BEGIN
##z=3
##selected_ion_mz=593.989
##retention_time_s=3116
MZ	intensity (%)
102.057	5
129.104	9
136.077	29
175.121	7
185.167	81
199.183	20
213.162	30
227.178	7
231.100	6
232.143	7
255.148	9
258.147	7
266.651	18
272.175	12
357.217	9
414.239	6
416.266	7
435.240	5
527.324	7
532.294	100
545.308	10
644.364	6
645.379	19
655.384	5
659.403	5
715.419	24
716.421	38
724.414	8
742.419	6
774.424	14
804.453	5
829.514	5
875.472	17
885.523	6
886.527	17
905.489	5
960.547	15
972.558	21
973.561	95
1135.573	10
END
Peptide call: DKGLLQSYTELPYPR
Confidence: 99%
Other candidates: none close
Elemental formula: C81H126N20O25; Explained intensity: 40%; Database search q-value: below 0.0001; Taxon: Leuconostoc gelidum; Measured neutral mass: 1778.945 Da; Stretches of unproven order: D1-L4
Ion assignments: y4 (532.294), imm Y (136.077), y5 (645.379), y4^2+ (266.651), y7 (875.472), y6 (774.424), y2 (272.175), b10 (1135.573), y2-17 (255.148), b7-18 (724.414), b5 (527.324), y1 (175.121), b7 (742.419), b4 (414.239), b6 (655.384), imm E (102.057), y3 (435.240), b8 (905.489)
Apparently also in the isolation window: VISGLGLEAIGR/2 at m/z 592.86, with b2 (213.162), y2 (232.143), b4 (357.217), y4 (416.266), y5 (545.308), y7 (715.419), y9 (885.523), y10 (972.558)

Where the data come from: Sample conditions: material: bacterial cells; medium: meat simulation medium; time: exponential growth phase. Digestion enzyme: trypsin. Run on Q Exactive HF-X, fragmented with HCD.